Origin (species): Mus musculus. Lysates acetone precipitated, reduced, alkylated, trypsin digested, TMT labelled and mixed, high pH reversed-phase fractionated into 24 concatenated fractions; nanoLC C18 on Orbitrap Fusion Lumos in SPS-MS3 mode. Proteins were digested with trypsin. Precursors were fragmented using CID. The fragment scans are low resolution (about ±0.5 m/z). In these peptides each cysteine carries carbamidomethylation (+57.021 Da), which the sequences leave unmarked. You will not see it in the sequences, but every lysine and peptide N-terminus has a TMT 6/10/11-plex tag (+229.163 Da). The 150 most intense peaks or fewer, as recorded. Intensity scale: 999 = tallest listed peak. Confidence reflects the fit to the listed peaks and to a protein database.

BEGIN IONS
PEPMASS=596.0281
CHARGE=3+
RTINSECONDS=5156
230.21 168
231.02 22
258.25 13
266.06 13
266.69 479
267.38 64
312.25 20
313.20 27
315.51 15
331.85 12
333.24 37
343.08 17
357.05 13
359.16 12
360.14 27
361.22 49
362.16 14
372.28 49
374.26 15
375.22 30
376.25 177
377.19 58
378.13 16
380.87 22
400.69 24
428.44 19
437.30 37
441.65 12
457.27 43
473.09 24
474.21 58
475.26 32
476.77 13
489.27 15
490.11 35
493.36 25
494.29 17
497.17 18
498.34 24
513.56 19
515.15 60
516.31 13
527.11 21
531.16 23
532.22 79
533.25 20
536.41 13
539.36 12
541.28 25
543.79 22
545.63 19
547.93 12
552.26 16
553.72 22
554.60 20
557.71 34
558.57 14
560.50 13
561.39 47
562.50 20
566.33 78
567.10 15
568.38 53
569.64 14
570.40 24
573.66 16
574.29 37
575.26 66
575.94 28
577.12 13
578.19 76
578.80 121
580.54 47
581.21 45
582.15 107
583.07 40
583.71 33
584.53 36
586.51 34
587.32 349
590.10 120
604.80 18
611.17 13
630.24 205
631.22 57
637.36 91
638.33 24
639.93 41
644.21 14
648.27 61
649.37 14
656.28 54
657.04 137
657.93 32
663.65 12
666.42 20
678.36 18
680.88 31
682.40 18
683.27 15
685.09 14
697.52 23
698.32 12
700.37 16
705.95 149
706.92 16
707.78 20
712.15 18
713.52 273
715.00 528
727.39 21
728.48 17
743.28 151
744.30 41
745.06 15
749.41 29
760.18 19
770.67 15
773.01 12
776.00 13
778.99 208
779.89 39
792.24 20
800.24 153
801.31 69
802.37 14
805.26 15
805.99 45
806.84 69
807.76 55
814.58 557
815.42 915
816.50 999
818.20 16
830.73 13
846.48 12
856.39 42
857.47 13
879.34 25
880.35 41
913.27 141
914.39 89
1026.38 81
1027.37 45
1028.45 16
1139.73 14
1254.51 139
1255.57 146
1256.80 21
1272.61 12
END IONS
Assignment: MIYYLLLDRK [0.99]
Modifications: only the fixed ones | Precursor mass error: -0.2 ppm | Matched intensity: 30% | Cleavages seen: 8 of 9 | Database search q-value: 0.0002 | Protein match: Serine/threonine-protein kinase BRSK1 (Brsk1, Q5RJI5) | Position in protein: 349-358 | Order taken from the database: L7-D8
Fragment matches:
* 266.69 = y2^2
* 376.25 = y1
* 377.19 = y1 13C
* 437.30 = y5^2
* 474.21 = b2
* 532.22 = y2
* 533.25 = y2 13C
* 575.26 = y7^2
* 590.10 = prec-H2O^3
* 630.24 = y3-NH3
* 631.22 = y3-NH3 13C
* 637.36 = b3
* 638.33 = b3 13C
* 657.04 = y8^2
* 705.95 = b9^2
* 713.52 = y9^2
* 743.28 = y4-NH3
* 744.30 = y4-NH3 13C
* 800.24 = b4
* 801.31 = b4 13C
* 913.27 = b5
* 914.39 = b5 13C
* 1026.38 = b6
* 1027.37 = b6 13C
* 1254.51 = b8